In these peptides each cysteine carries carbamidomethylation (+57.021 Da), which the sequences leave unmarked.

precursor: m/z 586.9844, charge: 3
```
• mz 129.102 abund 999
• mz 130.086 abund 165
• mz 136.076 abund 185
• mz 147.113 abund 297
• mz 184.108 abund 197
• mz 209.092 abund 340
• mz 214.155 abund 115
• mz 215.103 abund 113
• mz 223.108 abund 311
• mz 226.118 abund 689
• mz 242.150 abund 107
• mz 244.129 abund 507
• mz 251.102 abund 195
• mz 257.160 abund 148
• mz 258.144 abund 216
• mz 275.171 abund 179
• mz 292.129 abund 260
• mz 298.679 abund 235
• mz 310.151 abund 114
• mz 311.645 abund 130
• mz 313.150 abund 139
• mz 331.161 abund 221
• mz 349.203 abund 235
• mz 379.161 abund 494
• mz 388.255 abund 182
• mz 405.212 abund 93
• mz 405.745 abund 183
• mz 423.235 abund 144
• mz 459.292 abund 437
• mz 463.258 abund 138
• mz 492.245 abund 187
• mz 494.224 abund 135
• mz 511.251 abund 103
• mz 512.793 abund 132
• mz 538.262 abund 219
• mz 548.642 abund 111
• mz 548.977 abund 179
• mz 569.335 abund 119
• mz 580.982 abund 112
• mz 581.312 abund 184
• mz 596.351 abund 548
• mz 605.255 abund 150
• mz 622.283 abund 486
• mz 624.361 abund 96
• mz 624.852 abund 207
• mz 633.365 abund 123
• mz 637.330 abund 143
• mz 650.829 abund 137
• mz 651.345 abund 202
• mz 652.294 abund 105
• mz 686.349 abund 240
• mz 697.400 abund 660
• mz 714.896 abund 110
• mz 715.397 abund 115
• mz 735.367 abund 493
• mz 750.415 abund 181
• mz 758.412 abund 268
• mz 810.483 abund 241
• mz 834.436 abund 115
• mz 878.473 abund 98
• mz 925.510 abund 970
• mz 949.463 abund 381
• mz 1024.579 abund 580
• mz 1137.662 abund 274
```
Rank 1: DKSYQIVDITHAIQK
Est. probability: 99%
PTMs: none
Formula: C78H127N21O25
Calculated mass: 1757.9312 Da
Share of listed intensity explained: 90%
Source protein: Phosphotransferase RcsD (rcsD, P39838)
Position in protein: 48-62
Organism: Escherichia coli
Precursor neutral mass: 1757.931 Da
Fragment ions: 147.11 is y1; 275.17 is y2; 388.26 is y3; 459.29 is y4; 596.35 is y5; 298.68 is y5++; 697.40 is y6; 349.20 is y6++; 810.48 is y7; 405.75 is y7++; 925.51 is y8; 463.26 is y8++; 1024.58 is y9; 512.79 is y9++; 1137.66 is y10; 569.34 is y10++; 633.37 is y11++; 714.90 is y12++; 758.41 is y13++; 548.64 is y14+++; 244.13 is b2; 331.16 is b3; 494.22 is b4; 622.28 is b5; 311.65 is b5++; 735.37 is b6; 834.44 is b7; 949.46 is b8; 650.83 is b11++; 686.35 is b12++; 129.10 is y1-H2O; 130.09 is y1-NH3; 257.16 is y2-H2O; 258.14 is y2-NH3; 624.36 is y11-H2O++; 624.85 is y11-NH3++; 226.12 is b2-H2O; 313.15 is b3-H2O; 605.26 is b5-NH3; 580.98 is p-H2O+++; 581.31 is p-NH3+++; 214.16 is internal QI-CO; 215.10 is internal VD; 223.11 is internal SY-CO; 242.15 is internal QI; 251.10 is internal SY; 292.13 is internal YQ; 310.15 is internal THA; 379.16 is internal SYQ; 405.21 is internal YQI; 423.24 is internal ITHA; 492.25 is internal SYQI; 136.08 is Y immonium; 548.98 is y14+++ M+1; 715.40 is y12++ M+1

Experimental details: The sample was taken from Escherichia coli. Sample details: run type: fraction series; strain: K12; material: cells; treatment: photo-leucine labelling and in-cell UV crosslinking; dose: 0.75 mM photo-leucine; time: 22 h growth; medium: M9 minimal medium with 0.2% glucose; extract: membrane fraction, crosslinked peptides enriched by SCX and SEC; fraction: SCX20_SEC10. Protease: trypsin. Acquisition was done on Orbitrap Fusion Lumos.